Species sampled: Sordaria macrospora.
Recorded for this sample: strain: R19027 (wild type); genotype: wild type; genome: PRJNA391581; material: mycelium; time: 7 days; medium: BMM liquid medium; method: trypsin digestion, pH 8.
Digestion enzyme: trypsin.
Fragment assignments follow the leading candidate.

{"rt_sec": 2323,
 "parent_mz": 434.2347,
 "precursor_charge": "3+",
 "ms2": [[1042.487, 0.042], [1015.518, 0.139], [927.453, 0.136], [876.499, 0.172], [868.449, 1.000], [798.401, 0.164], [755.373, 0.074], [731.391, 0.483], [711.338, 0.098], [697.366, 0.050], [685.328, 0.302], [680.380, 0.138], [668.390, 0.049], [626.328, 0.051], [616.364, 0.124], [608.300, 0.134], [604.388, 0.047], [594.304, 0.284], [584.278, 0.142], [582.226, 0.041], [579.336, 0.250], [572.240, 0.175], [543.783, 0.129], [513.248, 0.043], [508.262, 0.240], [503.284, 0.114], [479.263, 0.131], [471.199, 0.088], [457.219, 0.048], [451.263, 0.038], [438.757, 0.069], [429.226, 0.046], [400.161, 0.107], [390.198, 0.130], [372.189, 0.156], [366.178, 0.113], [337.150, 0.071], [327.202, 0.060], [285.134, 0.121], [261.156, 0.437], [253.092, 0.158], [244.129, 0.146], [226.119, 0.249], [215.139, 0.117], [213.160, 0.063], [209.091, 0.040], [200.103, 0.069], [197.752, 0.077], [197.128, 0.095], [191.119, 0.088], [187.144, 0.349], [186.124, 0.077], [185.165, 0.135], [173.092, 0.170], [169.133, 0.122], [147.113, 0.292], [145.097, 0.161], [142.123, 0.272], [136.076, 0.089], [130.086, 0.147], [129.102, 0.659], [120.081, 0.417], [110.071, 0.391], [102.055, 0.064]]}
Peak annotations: {"y1": 147.11, "y2": 261.16, "y3": 390.20, "y4": 503.28, "y5": 616.36, "y6": 731.39, "y7": 868.45, "y8": 1015.52, "y8(2+)": 508.26, "y9(2+)": 543.78, "y10(2+)": 594.30, "b2": 215.14, "b6": 685.33, "y1-18": 129.10, "y1-17": 130.09, "y2-17": 244.13, "y3-18": 372.19, "b2-18": 197.13, "a2": 187.14, "internal-TA-28": 145.10, "internal-TA": 173.09, "internal-HD": 253.09, "internal-FH": 285.13, "internal-HDL": 366.18, "internal-FHD": 400.16, "internal-TAFH": 457.22, "internal-AFHD": 471.20, "internal-HDLI": 479.26, "internal-FHDL": 513.25, "imm E": 102.06, "imm H": 110.07, "imm F": 120.08}
Shortlist: {"ITAFHDLIENK": "99%"}
Formula: C59H93N15O18
Calculated monoisotopic mass: 1299.6823 Da
Precursor mass error: -0.0 ppm
Explained intensity: 69%
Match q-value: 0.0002
From protein: MPN domain-containing protein (SMACR_02307, A0A8S9A0N4)
Stretches of unproven order: none